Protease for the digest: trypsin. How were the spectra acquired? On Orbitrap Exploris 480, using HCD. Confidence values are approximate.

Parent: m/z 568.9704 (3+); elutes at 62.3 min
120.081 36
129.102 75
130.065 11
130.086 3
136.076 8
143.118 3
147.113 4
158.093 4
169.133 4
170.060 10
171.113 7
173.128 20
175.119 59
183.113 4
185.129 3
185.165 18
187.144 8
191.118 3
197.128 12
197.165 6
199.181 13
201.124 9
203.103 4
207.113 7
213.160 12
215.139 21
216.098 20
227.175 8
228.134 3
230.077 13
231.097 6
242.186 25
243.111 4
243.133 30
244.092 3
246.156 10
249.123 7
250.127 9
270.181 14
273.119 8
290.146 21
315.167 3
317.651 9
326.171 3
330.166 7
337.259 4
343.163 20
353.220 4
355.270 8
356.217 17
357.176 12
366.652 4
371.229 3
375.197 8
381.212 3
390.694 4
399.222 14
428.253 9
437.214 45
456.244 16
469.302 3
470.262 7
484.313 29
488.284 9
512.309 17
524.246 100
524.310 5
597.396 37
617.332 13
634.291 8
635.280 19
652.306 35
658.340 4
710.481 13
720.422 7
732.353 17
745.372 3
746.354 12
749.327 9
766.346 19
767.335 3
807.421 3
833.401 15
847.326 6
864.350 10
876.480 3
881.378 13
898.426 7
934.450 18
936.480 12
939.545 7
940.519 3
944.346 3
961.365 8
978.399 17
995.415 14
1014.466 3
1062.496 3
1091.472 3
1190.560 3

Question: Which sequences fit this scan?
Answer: LKLEILNDNQSFDR
Certainty: 99%

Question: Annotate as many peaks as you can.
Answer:
120.081: immonium F
158.093: y1-NH3
169.133: b3-H2O^2+
175.119: y1
199.181: internal IL-CO
215.139: internal LE-CO
216.098: internal QS
227.175: internal IL
228.134: internal LN
230.077: internal ND
242.186: b2
243.111: internal NQ
243.133: internal LE
273.119: y2-NH3
290.146: y2
317.651: y5-H2O^2+
337.259: b3-H2O
343.163: internal LND
353.220: internal KLE-H2O
355.270: b3
356.217: internal LEI
371.229: internal KLE
437.214: y3
456.244: internal ILND
469.302: internal LEIL
470.262: internal EILN
484.313: b4
524.246: y4
597.396: b5
634.291: y5-H2O
635.280: y5-NH3
652.306: y5
710.481: b6
732.353: y12^2+
749.327: y6-NH3
766.346: y6
864.350: y7-NH3
881.378: y7
939.545: b8
978.399: y8-NH3
995.415: y8
1091.472: y9-NH3